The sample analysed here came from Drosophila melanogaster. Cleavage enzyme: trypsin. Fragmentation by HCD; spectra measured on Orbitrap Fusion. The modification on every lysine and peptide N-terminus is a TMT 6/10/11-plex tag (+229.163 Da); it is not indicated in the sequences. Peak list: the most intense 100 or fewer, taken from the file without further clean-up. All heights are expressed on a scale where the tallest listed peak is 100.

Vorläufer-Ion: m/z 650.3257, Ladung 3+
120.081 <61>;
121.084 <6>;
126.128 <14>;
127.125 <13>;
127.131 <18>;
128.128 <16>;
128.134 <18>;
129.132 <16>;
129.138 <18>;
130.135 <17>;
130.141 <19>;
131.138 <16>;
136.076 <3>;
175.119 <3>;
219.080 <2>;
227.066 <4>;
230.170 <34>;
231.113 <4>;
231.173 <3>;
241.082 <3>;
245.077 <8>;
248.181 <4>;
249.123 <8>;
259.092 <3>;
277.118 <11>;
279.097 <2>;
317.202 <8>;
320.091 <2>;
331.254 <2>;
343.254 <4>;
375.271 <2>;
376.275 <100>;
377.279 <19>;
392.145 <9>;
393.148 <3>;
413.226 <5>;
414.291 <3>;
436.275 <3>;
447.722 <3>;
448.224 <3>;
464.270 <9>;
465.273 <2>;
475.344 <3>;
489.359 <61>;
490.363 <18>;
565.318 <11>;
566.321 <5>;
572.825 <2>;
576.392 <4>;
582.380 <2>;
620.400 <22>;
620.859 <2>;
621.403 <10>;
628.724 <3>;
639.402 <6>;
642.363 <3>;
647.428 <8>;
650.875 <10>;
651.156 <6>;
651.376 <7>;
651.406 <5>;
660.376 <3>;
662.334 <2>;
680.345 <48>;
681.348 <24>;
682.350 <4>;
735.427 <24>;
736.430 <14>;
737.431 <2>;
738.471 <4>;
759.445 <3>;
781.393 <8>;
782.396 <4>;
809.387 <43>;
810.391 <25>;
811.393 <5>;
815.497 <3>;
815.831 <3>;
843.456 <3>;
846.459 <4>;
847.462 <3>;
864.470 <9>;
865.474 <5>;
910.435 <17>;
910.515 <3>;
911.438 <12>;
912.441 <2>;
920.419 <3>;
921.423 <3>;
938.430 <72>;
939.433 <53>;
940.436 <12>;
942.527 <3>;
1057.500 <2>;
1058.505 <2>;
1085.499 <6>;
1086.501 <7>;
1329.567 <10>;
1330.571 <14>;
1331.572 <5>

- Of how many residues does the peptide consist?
  12 residues.

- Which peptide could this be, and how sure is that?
  SFTDEEFEDMIK
Match probability: 99%

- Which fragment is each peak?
  120.081 F immonium, 121.084 F immonium iso1, 126.128 reporter, 127.125 reporter, 127.131 reporter, 128.128 reporter, 128.134 reporter, 129.132 reporter, 129.138 reporter, 130.135 reporter, 130.141 reporter, 131.138 reporter, 227.066 internal-DE-H2O, 230.170 cleaved tag, 231.113 internal-FT-H2O, 231.173 cleaved tag iso1, 241.082 internal-EE-H2O, 245.077 internal-DE, 249.123 internal-FT, 259.092 internal-EE, 277.118 internal-EF, 317.202 b1, 376.275 y1, 377.279 y1 iso1, 392.145 internal-FED, 393.148 internal-FED iso1, 436.275 a2, 464.270 b2, 465.273 b2 iso1, 489.359 y2, 490.363 y2 iso1, 565.318 b3, 566.321 b3 iso1, 620.400 y3, 621.403 y3 iso1, 662.334 b4-H2O, 680.345 b4, 681.348 b4 iso1, 682.350 b4 iso2, 735.427 y4, 736.430 y4 iso1, 737.431 y4 iso2, 781.393 a5, 782.396 a5 iso1, 809.387 b5, 810.391 b5 iso1, 811.393 b5 iso2, 846.459 y5-H2O, 847.462 y5-H2O iso1, 864.470 y5, 865.474 y5 iso1, 910.435 a6, 911.438 a6 iso1, 912.441 a6 iso2, 920.419 b6-H2O, 921.423 b6-H2O iso1, 938.430 b6, 939.433 b6 iso1, 940.436 b6 iso2, 1057.500 a7, 1058.505 a7 iso1, 1085.499 b7, 1086.501 b7 iso1, 1329.567 b9, 1330.571 b9 iso1, 1331.572 b9 iso2